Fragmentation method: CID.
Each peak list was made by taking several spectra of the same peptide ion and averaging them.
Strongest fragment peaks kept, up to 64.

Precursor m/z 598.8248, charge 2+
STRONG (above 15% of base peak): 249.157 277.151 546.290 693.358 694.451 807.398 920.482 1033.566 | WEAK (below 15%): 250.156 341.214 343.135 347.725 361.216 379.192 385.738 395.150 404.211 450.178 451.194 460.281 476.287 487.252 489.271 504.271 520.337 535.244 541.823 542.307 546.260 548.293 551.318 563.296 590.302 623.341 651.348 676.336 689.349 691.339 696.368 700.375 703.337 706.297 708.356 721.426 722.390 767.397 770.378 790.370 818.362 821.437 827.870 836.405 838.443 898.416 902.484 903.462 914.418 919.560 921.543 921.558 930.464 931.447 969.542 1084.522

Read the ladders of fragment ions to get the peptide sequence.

Precursor (2+) at m/z 598.8248: neutral mass 1195.635 Da.

The y ions, taken from the C-terminus, build up from water plus a proton (19.018):
y? 361.216: +342.198 = possibly R + W (order not shown)
y? 489.271: +128.055 = Q
y? 546.290: +57.019 = G
y? 693.358: +147.068 = F
y? 807.398: +114.040 = N
y? 920.482: +113.084 = L/I
y? 1033.566: +113.084 = L/I
MH+ - last y ion: 163.08 = Y

For the b series, read from the N-terminus and start from a proton (1.007):
b2 277.151: +276.144 = possibly L/I + Y (order not shown)
b4 504.271: +227.120 = possibly A + R, or L/I + N, or Q + V (order not shown)
b5 651.348: +147.077 = F
b6 708.356: +57.008 = G
b7 836.405: +128.049 = Q
What is left from the last b ion to MH+ less water: 342.23 = an open gap

Together the steps give YLLNFGQ{342.198}, with each open stretch written as its mass. Any L could be I.

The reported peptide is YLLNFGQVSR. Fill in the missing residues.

VSR accounts for the 342.198 gap (calc. 342.202).
Total: 1195.635 Da calculated, 1195.635 Da from the precursor.

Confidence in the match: very high
Fragment assignments: 807.398 (y7); 920.482 (y8); 546.290 (y5); 693.358 (y6); 277.151 (b2); 249.157 (a2); 1033.566 (y9); 590.302 (precursor-NH3++); 903.462 (y8-NH3); 651.348 (b5); 790.370 (y7-NH3); 361.216 (y3); 489.271 (y4); 250.156 (a2 13C); 504.271 (b4); 623.341 (a5); 676.336 (y6-NH3); 691.339 (b6-NH3); 708.356 (b6); 476.287 (a4); 341.214 (internal-LLN); 487.252 (b4-NH3); 902.484 (y8-H2O); 836.405 (b7)